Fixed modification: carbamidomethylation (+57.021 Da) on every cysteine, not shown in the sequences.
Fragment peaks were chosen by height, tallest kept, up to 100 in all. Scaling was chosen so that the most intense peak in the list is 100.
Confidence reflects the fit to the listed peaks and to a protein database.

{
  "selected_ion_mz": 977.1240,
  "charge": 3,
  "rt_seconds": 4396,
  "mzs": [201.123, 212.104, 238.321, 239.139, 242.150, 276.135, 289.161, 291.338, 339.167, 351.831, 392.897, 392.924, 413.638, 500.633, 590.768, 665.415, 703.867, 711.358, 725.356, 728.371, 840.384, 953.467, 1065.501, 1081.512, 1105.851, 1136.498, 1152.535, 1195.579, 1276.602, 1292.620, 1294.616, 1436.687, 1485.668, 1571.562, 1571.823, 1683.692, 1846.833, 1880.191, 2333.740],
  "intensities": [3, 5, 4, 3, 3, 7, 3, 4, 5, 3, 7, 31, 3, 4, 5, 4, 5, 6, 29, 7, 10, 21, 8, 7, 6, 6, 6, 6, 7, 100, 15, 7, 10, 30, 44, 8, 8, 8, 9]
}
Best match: FQQLQTLSGDWMAMPNQLDSSVYNR
How sure: fairly confident
Formula: C127H193N35O41S2
Precursor mass error: -1.1 ppm
Backbone bonds with an ion: 8 of 24
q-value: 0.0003
Protein match: Laminin subunit alpha-1 (A0A5K4FDV5)
Protein positions: 281-305
Neutral mass: 2928.350 Da
Order taken from the database: F1-Q2, Q3-M14, S20-Y23, N24-R25
Peak identities:
201.12	internal LS
212.10	internal PN
242.15	internal QL
276.14	b2+
289.16	y2+
725.36	y6+
728.37	b6-H2O+
840.38	y7+
953.47	y8+
1081.51	y9+
1195.58	y10+
1292.62	y11+

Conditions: The material is from Schistosoma mansoni. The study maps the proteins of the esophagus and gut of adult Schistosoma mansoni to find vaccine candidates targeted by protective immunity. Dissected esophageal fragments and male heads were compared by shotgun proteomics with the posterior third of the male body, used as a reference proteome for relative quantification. Recorded for this sample: material: esophageal fragment; time: adult, 45 days after mouse infection. Proteins were digested with trypsin.